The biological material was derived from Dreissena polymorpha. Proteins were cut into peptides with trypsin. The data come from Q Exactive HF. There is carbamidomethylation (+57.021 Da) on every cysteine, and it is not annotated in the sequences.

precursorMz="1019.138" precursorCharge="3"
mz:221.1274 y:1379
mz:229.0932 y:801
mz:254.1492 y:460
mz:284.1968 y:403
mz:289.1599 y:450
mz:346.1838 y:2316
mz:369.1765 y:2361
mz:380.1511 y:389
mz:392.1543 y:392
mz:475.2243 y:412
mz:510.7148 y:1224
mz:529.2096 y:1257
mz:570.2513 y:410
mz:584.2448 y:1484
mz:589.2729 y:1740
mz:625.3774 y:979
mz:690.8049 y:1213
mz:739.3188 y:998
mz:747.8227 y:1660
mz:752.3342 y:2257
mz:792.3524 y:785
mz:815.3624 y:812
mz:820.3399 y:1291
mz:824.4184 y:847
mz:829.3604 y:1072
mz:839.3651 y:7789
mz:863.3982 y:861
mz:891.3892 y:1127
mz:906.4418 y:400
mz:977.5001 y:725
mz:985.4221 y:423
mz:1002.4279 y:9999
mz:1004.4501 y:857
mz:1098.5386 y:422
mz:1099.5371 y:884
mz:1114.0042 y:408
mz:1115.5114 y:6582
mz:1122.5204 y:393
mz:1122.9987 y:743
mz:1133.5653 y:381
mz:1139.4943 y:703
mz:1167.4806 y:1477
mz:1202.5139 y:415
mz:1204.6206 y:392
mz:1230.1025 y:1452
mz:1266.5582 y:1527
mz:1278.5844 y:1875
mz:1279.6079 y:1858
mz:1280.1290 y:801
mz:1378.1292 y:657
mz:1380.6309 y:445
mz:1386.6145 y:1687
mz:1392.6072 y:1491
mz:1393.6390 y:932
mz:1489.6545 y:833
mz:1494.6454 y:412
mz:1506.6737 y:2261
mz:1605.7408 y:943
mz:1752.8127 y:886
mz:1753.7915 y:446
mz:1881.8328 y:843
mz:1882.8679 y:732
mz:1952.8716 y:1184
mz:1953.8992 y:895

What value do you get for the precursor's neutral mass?
From (m/z − 1.00728) × 3 we get 3054.392 Da.

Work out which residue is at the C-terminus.
The residue is arginine (R).

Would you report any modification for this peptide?
Modifications to report: none.

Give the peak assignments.
229.0932 [int(NN)] | 254.1492 [int(PGV)] | 284.1968 [b3] | 289.1599 [y3] | 346.1838 [y4] | 369.1765 [int(PGVD)] | 392.1543 [int(NNY)] | 475.2243 [y5] | 529.2096 [int(PGVDC)] | 589.2729 [y6] | 752.3342 [y7] | 839.3651 [y8] | 1002.4279 [y9] | 1114.0042 [y20-NH3²⁺] | 1115.5114 [y10] | 1122.5204 [y20²⁺] | 1202.5139 [y21²⁺] | 1278.5844 [y11] | 1386.6145 [y25²⁺] | 1392.6072 [y12] | 1489.6545 [y13-NH3] | 1506.6737 [y13] | 1605.7408 [y14] | 1752.8127 [y15] | 1881.8328 [y16] | 1952.8716 [y17]

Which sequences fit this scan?
  GLLPGVDCPGHAEFVNNYLYSYNEGGGR (very high)

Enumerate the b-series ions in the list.
b3.